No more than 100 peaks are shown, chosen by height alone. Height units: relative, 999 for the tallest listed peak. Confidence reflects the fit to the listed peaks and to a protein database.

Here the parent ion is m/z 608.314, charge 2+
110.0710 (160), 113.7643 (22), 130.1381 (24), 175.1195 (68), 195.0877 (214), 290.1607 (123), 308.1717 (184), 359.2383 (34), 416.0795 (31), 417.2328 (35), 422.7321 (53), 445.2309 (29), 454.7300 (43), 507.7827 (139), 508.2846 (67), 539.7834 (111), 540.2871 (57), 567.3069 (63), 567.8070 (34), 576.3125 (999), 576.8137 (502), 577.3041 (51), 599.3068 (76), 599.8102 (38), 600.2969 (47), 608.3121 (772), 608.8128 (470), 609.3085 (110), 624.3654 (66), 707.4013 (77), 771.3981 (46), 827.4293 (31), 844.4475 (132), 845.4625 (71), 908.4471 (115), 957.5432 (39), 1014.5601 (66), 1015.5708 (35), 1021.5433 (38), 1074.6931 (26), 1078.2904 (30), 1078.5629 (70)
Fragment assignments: 175.1195 is y1; 359.2383 is y3; 624.3654 is y5; 771.3981 is y6; 908.4471 is y7; 454.7300 is y7++; 1021.5433 is y8; 1078.5629 is y9; 539.7834 is y9++; 195.0877 is b2; 308.1717 is b3; 445.2309 is b4; 422.7321 is y7-CH4SO++; 957.5432 is y8-CH4SO; 1014.5601 is y9-CH4SO; 507.7827 is y9-CH4SO++; 290.1607 is b3-H2O; 417.2328 is a4; 576.3125 is precursor-CH4SO++; 599.3068 is precursor-H2O++; 608.3121 is precursor++; 110.0710 is imm H; 508.2846 is y9-CH4SO++ 13C; 540.2871 is y9++ 13C; 576.8137 is precursor-CH4SO++ 13C; 599.8102 is precursor-H2O++ 13C; 608.8128 is precursor++ 13C; 1015.5708 is y9-CH4SO 13C
Likeliest peptide: HGIHM(+15.99)QHIAR (99%)
PTMs: oxidation on M5 | Matched intensity: 86% | Taxon: Rattus norvegicus | Measured neutral mass: 1214.613 Da | Order not shown by the fragments: Q6-H7, I8-A9

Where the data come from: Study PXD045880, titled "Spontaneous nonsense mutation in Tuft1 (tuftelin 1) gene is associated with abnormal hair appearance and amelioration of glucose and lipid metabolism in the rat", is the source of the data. Source species: Rattus norvegicus. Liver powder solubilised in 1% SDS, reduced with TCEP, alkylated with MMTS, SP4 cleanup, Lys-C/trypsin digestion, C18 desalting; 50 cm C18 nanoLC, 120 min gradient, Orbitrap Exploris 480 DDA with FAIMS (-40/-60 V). Sample conditions: strain: BXH6 recombinant inbred; material: liver; genotype: wild type. Digestion protease: trypsin. Fragmentation was carried out by HCD, with Orbitrap Exploris 480 as the instrument.